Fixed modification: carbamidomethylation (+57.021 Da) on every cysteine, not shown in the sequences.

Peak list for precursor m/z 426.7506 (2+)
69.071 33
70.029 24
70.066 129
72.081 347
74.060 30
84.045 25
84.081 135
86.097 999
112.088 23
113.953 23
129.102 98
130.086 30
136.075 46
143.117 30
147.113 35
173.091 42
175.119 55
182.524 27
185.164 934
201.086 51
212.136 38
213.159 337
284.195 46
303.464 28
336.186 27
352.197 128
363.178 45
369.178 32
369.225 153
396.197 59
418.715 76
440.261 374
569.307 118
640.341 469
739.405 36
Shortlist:
  IVAEAPPR (prob. 99%)
PTMs: none; Chemical formula: C38H65N11O11; Theoretical neutral mass: 851.4865 Da; Precursor mass error: +0.2 ppm; Share of listed intensity explained: 85%; Backbone bonds with an ion: 6 of 7; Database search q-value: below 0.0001; Organism: Bacillus atrophaeus; Order not shown by the fragments: none
Fragment assignments:
mz,ion
70.066,imm P
72.081,imm V
84.045,imm E-H2O
86.097,imm L/I
112.088,imm R-NH3
173.091,AE-CO internal
175.119,y1
185.164,a2
201.086,AE internal
213.159,b2
284.195,b3
352.197,y3-NH3
369.178,AEAP internal
369.225,y3
440.261,y4
569.307,y5
640.341,y6
739.405,y7

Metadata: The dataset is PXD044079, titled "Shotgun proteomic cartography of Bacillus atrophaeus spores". In terms of species, the sample is from Bacillus atrophaeus ATCC 9372. Sample details: strain: ATCC 9372; material: spores; extract: SDS-PAGE single band, trypsin digest. Proteolysis was carried out with trypsin. These spectra were measured on Q Exactive HF.